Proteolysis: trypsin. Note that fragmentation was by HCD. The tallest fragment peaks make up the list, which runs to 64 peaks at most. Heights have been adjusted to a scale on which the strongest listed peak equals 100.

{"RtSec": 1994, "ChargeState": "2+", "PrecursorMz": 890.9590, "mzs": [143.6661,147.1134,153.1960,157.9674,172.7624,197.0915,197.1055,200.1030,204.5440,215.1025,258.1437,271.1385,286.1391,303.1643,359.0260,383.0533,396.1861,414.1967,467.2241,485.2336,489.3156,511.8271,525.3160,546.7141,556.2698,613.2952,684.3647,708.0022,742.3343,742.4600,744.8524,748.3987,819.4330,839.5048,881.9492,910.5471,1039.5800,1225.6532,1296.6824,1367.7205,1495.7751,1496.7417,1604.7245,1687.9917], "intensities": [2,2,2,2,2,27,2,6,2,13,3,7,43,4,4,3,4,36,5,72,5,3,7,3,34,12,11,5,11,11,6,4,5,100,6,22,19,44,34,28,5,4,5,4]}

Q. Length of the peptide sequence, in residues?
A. Peptide length = 18 residues.

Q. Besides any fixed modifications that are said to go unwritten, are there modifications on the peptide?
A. Yes. What should be reported: acetylation on the N-terminus.

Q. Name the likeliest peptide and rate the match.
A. [Acetyl]-TAAQAAGEEAPPGVRSVK
Confidence: very high

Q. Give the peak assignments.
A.
mz,ion
147.11,y1
197.09,b2-18
200.10,int AQ
215.10,b2
258.14,a3
271.14,int AAQ
286.14,b3
396.19,b4-18
414.20,b4
467.22,b5-18
485.23,b5
489.32,y4
556.27,b6
613.30,b7
684.36,y14^2
742.33,b8
742.46,y7
748.40,y15^2
819.43,y17^2
839.50,y8
881.95,parent-18^2
910.55,y9
1039.58,y10
1225.65,y12
1296.68,y13
1367.72,y14
1495.78,y15

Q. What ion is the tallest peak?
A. The annotation at m/z 839.5048 is y8, which stands for the last 8 residues (PPGVRSVK), charge 1+.

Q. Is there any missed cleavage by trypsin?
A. 1 missed: after R15.